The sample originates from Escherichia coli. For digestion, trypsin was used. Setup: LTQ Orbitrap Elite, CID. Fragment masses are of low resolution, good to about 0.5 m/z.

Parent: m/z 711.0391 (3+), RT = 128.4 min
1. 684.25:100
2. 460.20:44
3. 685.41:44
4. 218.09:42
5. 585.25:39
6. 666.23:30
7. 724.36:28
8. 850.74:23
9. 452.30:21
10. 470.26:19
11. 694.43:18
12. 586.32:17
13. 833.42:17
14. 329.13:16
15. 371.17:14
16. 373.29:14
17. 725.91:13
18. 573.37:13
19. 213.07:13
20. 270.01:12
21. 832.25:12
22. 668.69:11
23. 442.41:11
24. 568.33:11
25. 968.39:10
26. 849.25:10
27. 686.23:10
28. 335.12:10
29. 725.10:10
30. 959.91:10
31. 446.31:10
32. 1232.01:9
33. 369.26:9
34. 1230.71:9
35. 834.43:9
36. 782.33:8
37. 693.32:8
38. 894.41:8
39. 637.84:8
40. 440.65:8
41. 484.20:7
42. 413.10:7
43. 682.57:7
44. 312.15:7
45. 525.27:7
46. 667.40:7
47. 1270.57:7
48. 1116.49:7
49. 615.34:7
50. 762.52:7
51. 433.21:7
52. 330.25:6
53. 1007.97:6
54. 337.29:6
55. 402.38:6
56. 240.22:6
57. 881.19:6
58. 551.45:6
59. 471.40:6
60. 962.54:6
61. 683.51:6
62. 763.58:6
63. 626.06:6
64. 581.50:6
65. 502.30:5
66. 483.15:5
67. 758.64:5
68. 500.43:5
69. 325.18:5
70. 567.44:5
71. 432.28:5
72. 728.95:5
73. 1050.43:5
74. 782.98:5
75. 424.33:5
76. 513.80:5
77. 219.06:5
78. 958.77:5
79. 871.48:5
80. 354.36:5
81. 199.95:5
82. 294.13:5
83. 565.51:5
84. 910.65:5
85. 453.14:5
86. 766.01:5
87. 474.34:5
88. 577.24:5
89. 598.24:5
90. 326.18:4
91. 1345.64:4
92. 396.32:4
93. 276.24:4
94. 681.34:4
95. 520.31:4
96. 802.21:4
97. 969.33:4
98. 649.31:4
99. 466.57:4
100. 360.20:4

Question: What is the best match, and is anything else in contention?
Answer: VPDGTVDPFRLTAANMLDAK
Probability: 0.99
Could also be: n/a

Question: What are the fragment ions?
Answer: {"218.09": "y2+", "446.31": "y4+", "577.24": "y5+", "833.42": "y8+", "724.36": "y13++", "782.33": "y14++", "968.39": "y18++", "312.15": "b3+", "369.26": "b4+", "470.26": "b5+", "684.25": "b7+", "294.13": "b3-H2O+", "452.30": "b5-H2O+", "666.23": "b7-H2O+", "453.14": "b5-H2O+ M+1", "471.40": "b5+ M+1", "667.40": "b7-H2O+ M+1", "834.43": "y8+ M+1"}

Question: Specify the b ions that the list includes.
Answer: b3, b4, b5 and b7.

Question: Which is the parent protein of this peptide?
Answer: Anaerobic glycerol-3-phosphate dehydrogenase subunit A (glpA, P0A9C1), residues 143 to 162.